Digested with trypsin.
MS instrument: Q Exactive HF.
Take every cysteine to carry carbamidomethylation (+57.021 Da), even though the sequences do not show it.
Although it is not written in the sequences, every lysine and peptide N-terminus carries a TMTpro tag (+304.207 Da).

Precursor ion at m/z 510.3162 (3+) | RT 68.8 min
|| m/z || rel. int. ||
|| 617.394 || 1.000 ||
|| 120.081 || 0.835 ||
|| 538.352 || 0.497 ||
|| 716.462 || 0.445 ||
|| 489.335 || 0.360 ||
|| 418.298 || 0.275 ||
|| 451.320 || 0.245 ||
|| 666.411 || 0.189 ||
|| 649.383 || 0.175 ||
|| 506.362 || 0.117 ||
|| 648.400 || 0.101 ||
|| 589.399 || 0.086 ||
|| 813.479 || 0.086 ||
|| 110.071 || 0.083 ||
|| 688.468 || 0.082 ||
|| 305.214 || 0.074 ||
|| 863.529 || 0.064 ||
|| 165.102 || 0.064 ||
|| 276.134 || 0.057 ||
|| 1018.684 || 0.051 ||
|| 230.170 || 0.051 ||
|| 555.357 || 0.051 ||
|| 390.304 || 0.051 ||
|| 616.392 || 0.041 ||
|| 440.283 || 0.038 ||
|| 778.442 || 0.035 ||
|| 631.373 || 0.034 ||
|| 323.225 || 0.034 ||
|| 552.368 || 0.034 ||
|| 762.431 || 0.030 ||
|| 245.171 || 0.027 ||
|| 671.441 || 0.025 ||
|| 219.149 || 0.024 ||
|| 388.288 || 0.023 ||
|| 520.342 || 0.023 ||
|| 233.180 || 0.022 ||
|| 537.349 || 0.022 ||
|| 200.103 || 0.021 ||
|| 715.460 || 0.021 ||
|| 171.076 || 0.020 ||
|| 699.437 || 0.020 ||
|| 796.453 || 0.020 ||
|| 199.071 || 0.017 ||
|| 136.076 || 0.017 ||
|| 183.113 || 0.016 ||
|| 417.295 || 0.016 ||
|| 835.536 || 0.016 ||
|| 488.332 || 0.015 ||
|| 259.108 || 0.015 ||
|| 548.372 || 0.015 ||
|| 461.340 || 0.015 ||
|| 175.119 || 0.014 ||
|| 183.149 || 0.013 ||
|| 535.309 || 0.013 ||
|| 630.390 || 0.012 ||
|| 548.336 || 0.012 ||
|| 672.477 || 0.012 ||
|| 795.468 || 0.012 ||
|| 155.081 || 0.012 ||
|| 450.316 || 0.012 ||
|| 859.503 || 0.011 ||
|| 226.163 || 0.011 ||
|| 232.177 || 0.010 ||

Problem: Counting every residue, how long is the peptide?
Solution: 8 residues in total.

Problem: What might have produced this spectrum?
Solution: LAQVFQSK
Confidence in the match: very high, 99%

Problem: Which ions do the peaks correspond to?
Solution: Imm-F at 120.081, int(AQ) at 200.103, y1^2 at 226.163, int(FQ) at 276.134, intact tag at 305.214, a1 at 390.304, b1 at 418.298, y1 at 451.320, a2 at 461.340, b2 at 489.335, y2-H2O at 520.342, y2 at 538.352, a3 at 589.399, b3 at 617.394, y3-H2O at 648.400, y3-NH3 at 649.383, y3 at 666.411, a4 at 688.468, b4-NH3 at 699.437, b4 at 716.462, y4-H2O at 795.468, y4-NH3 at 796.453, y4 at 813.479, a5 at 835.536, b5 at 863.529

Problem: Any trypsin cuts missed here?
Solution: No site was missed.

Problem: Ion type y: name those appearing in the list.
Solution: y1, y2, y3 and y4.